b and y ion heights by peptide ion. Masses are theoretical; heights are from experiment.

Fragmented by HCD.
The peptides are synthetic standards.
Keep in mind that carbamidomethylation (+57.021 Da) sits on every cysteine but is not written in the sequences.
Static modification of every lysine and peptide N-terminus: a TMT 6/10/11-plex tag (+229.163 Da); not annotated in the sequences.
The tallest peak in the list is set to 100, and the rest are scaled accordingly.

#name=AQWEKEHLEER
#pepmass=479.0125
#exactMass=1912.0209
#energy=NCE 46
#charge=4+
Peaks
175.119 100 y1
301.207 62 b1
304.162 30 y2
342.177 7 y5++
429.266 85 b2
433.204 30 y3
546.288 49 y4
551.326 23 b5++
585.327 6 y7++
615.345 23 b3
615.848 12 b6++
649.849 3 y8++
683.347 19 y5
744.388 17 b4
812.390 7 y6

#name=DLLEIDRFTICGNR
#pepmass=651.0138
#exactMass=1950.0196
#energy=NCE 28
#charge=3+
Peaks
175.119 22 y1
345.197 16 b1
346.183 6 y3
458.281 8 b2
506.214 12 y4
512.261 100 y8++
542.814 27 b7++
569.775 2 y9++
571.365 11 b3
616.348 5 b8++
619.298 8 y5
626.317 80 y10++
666.872 9 b9++
700.408 48 b4
720.346 13 y6
723.414 16 b10++
747.380 6 y12++
803.429 10 b11++
803.922 22 y13++
813.492 5 b5
831.940 7 b12++
867.414 12 y7
888.961 20 b13++
928.519 23 b6

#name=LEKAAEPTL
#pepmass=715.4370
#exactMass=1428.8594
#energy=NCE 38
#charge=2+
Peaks
233.150 13 y2
330.202 23 y3
343.254 9 b1
450.800 18 b4++
486.318 35 b5++
550.839 100 b6++
599.366 22 b7++
649.890 16 b8++
829.555 4 b3
900.592 7 b4
958.577 3 y7
971.629 10 b5
1087.620 3 y8
1100.672 16 b6

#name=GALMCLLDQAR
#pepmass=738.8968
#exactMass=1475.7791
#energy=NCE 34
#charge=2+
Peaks
175.119 32 y1
246.156 5 y2
287.192 10 b1
358.229 22 b2
374.215 100 y3
471.313 21 b3
489.242 6 y4
602.353 20 b4
715.410 4 y6
762.384 17 b5
875.468 21 b6
988.552 8 b7
1006.481 7 y8
1103.579 25 b8
1119.565 5 y9
1190.602 2 y10
1231.638 3 b9
1302.675 3 b10

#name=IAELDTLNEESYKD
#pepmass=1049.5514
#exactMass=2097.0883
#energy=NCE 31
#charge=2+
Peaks
343.254 83 b1
414.291 46 b2
491.303 38 y2
543.334 75 b3
654.366 19 y3
656.418 37 b4
741.398 41 y4
771.445 100 b5
870.441 22 y5
872.493 24 b6
983.033 67 b13++
985.577 21 b7
999.483 14 y6
1099.620 11 b8
1113.526 29 y7
1226.610 12 y8
1228.662 11 b9
1327.658 37 y9
1357.705 11 b10
1442.685 18 y10
1555.769 12 y11
1607.800 3 b12
1684.812 7 y12
1755.849 11 y13

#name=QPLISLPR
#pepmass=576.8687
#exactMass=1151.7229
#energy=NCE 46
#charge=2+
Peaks
175.119 29 y1
272.172 39 y2
358.229 100 b1
385.256 9 y3
455.282 11 b2
472.288 13 y4
585.372 8 y5
681.450 22 b4
698.456 6 y6
768.482 19 b5
795.509 47 y7
881.566 1 b6